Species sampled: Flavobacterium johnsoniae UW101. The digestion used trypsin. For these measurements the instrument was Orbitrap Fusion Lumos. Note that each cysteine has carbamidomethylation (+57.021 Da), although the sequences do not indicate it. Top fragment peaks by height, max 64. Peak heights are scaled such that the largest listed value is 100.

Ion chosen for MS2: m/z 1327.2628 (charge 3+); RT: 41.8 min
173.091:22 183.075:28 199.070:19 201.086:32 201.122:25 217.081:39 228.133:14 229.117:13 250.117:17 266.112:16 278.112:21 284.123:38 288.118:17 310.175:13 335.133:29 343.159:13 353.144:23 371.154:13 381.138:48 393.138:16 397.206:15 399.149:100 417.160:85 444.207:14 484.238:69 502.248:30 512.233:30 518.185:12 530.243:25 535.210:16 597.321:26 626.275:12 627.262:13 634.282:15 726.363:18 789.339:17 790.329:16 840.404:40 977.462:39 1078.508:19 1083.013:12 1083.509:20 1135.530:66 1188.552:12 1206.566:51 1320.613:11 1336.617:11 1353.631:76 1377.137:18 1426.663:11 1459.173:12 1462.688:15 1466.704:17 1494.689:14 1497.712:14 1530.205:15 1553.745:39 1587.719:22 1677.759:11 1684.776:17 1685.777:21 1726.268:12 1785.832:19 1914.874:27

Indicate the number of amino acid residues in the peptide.
35 amino acid residues.

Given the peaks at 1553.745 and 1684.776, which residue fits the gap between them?
Here the gap is 131.031, a match for methionine (M) with its residue mass of 131.040.

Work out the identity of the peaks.
| m/z | ion |
|---|---|
| 173.091 | a2 |
| 183.075 | b2-18 |
| 199.070 | int(TD-18) |
| 201.086 | b2 |
| 201.122 | int(SI) |
| 217.081 | int(TD) |
| 228.133 | int(IN) |
| 229.117 | int(DI) |
| 250.117 | int(NY-28) |
| 278.112 | int(NY) |
| 284.123 | b3-18 |
| 288.118 | int(ATD) |
| 310.175 | y2 |
| 343.159 | int(DIN) |
| 393.138 | int(NYD) |
| 397.206 | y3 |
| 399.149 | b4-18 |
| 417.160 | b4 |
| 444.207 | int(TDIN) |
| 484.238 | y4 |
| 502.248 | a5 |
| 512.233 | b5-18 |
| 530.243 | b5 |
| 597.321 | y5 |
| 626.275 | b6-18 |
| 627.262 | b6-17 |
| 726.363 | y6 |
| 789.339 | b7-18 |
| 790.329 | b7-17 |
| 840.404 | y7 |
| 977.462 | y8 |
| 1078.508 | y9 |
| 1083.013 | y19(2+) |
| 1083.509 | y19(2+) isotope |
| 1135.530 | y10 |
| 1188.552 | y11-18 |
| 1206.566 | y11 |
| 1336.617 | y12-17 |
| 1353.631 | y12 |
| 1466.704 | y13 |
| 1553.745 | y14 |
| 1684.776 | y15 |
| 1685.777 | y15 isotope |
| 1785.832 | y16 |
| 1914.874 | y17 |

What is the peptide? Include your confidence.
EATDINYDAAVNYM(+15.99)LDHIETMSIFAGTHNELSSYK, 99%

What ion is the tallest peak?
m/z 399.149 is identified as b4-18, representing the first 4 residues (EATD), charge 1+ after loss of water.